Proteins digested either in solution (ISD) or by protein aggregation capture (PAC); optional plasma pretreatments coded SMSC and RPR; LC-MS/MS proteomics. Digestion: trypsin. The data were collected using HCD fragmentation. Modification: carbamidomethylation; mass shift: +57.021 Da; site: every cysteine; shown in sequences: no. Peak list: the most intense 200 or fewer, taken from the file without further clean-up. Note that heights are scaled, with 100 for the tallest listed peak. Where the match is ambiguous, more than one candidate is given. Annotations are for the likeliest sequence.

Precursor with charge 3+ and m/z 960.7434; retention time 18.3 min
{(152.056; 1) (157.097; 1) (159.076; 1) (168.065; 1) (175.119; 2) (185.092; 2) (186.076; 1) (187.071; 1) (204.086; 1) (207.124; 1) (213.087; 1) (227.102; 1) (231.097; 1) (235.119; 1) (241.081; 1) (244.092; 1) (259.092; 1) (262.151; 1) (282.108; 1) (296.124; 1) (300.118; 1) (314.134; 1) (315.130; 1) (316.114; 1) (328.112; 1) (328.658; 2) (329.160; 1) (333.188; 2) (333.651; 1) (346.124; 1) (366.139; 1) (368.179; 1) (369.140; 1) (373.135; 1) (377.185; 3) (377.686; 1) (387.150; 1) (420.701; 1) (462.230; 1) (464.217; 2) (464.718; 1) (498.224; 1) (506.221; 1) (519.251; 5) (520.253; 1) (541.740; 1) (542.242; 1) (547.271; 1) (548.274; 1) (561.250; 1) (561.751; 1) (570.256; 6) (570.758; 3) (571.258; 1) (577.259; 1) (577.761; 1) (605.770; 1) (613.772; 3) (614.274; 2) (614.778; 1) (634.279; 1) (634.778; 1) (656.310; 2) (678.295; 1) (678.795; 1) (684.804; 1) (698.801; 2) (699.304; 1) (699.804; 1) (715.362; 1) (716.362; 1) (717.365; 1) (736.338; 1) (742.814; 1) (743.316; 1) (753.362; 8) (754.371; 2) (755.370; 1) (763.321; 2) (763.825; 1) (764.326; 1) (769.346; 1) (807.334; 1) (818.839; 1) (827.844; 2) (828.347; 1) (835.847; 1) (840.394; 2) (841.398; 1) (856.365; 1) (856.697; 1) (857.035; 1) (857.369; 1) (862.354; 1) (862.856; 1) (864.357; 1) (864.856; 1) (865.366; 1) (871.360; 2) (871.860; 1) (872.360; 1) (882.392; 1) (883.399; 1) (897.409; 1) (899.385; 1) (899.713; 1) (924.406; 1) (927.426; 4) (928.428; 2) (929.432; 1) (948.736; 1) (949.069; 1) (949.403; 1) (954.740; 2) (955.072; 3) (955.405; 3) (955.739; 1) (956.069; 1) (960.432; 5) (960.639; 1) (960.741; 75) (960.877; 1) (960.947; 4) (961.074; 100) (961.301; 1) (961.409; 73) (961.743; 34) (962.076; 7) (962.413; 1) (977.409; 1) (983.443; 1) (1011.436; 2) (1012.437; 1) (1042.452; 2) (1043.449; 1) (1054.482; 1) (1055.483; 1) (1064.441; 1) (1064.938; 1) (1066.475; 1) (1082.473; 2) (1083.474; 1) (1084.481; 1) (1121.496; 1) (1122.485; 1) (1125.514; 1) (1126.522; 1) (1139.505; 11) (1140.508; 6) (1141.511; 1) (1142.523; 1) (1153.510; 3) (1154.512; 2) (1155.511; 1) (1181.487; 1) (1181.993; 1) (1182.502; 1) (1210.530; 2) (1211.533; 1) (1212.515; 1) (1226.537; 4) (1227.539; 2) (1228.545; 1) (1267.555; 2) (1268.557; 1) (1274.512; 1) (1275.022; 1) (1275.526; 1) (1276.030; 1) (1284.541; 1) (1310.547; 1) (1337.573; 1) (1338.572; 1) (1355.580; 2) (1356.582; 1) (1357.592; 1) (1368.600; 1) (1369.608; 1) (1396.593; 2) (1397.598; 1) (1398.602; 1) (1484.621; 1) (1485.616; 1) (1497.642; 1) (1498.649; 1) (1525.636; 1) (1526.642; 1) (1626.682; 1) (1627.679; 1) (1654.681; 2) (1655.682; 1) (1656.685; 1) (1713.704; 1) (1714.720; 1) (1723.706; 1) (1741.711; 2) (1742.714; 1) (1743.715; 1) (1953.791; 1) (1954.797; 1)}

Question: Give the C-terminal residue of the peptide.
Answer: R = arginine.

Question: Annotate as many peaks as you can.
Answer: 157.10 is a2 | 159.08 is int(AS) | 175.12 is y1 | 185.09 is b2 | 187.07 is int(EG) | 207.12 is int(PH-CO) | 213.09 is int(PD) | 227.10 is int(PE) | 231.10 is int(EE-CO) | 235.12 is int(PH) | 241.08 is int(EE-H2O) | 244.09 is int(GGE) | 259.09 is int(EE) | 262.15 is y2 | 282.11 is int(SPD-H2O) | 296.12 is b3-H2O | 300.12 is int(SPD) | 314.13 is b3 | 315.13 is int(AGGE) | 316.11 is int(GEE) | 328.11 is int(EES-H2O) | 328.66 is y6^2 | 329.16 is y6^2 13C | 333.19 is y3 | 346.12 is int(EES) | 373.14 is int(GGEE) | 387.15 is int(SPDS) | 420.70 is y8^2 | 462.23 is y4 | 464.22 is y9^2 | 464.72 is y9^2 13C | 506.22 is b9^2 | 519.25 is y5 | 520.25 is y5 13C | 541.74 is b10^2 | 542.24 is b10^2 13C | 561.25 is y11-H2O^2 | 561.75 is y11-H2O^2 13C | 570.26 is y11^2 | 570.76 is y11^2 13C | 571.26 is y11^2 13C2 | 577.26 is b11^2 | 577.76 is b11^2 13C | 605.77 is b12^2 | 613.77 is y12^2 | 614.27 is y12^2 13C | 614.78 is y12^2 13C2 | 634.28 is b13^2 | 634.78 is b13^2 13C | 656.31 is y6 | 678.30 is y13^2 | 678.80 is y13^2 13C | 698.80 is b14^2 | 699.30 is b14^2 13C | 699.80 is b14^2 13C2 | 742.81 is y14^2 | 743.32 is y14^2 13C | 763.32 is b15^2 | 763.83 is b15^2 13C | 764.33 is b15^2 13C2 | 807.33 is y15^2 | 818.84 is b16-H2O^2 | 827.84 is b16^2 | 828.35 is b16^2 13C | 835.85 is y16^2 | 840.39 is y8 | 841.40 is y8 13C | 856.37 is y25^3 | 856.70 is y25^3 13C | 857.04 is y25^3 13C2 | 857.37 is y25^3 13C3 | 862.35 is b17-H2O^2 | 862.86 is b17-H2O^2 13C | 864.36 is y17^2 | 864.86 is y17^2 13C | 871.36 is b17^2 | 871.86 is b17^2 13C | 872.36 is b17^2 13C2 | 882.39 is b8 | 883.40 is b8 13C | 899.39 is y26^3 | 899.71 is y26^3 13C | 927.43 is y9 | 928.43 is y9 13C | 929.43 is y9 13C2 | 954.74 is precursor-H2O^3 | 955.07 is precursor-H2O^3 13C | 955.41 is precursor-H2O^3 13C2 | 955.74 is precursor-H2O^3 13C3 | 960.74 is precursor^3 | 961.07 is precursor^3 13C | 961.41 is precursor^3 13C2 | 961.74 is precursor^3 13C3 | 983.44 is a9 | 1011.44 is b9 | 1012.44 is b9 13C | 1042.45 is y10 | 1043.45 is y10 13C | 1054.48 is a10 | 1055.48 is a10 13C | 1064.44 is b21^2 | 1064.94 is b21^2 13C | 1082.47 is b10 | 1083.47 is b10 13C | 1084.48 is b10 13C2 | 1121.50 is y11-H2O | 1122.49 is y11-NH3 | 1125.51 is a11 | 1126.52 is a11 13C | 1139.51 is y11 | 1140.51 is y11 13C | 1141.51 is y11 13C2 | 1142.52 is y11 13C3 | 1153.51 is b11 | 1154.51 is b11 13C | 1155.51 is b11 13C2 | 1181.49 is b23^2 | 1181.99 is b23^2 13C | 1182.50 is b23^2 13C2 | 1210.53 is b12 | 1211.53 is b12 13C | 1226.54 is y12 | 1227.54 is y12 13C | 1228.55 is y12 13C2 | 1267.56 is b13 | 1268.56 is b13 13C | 1274.51 is b25^2 | 1275.02 is b25^2 13C | 1275.53 is b25^2 13C2 | 1276.03 is b25^2 13C3 | 1337.57 is y13-H2O | 1338.57 is y13-H2O 13C | 1355.58 is y13 | 1356.58 is y13 13C | 1357.59 is y13 13C2 | 1368.60 is a14 | 1369.61 is a14 13C | 1396.59 is b14 | 1397.60 is b14 13C | 1398.60 is b14 13C2 | 1484.62 is y14 | 1485.62 is y14 13C | 1497.64 is a15 | 1498.65 is a15 13C | 1525.64 is b15 | 1526.64 is b15 13C | 1626.68 is a16 | 1627.68 is a16 13C | 1654.68 is b16 | 1655.68 is b16 13C | 1656.69 is b16 13C2 | 1723.71 is b17-H2O | 1741.71 is b17 | 1742.71 is b17 13C | 1743.72 is b17 13C2 | 1953.79 is b19 | 1954.80 is b19 13C

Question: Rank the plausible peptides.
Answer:
- SPEGPREEEAAGGEEESPDSSPHGEASR | very strong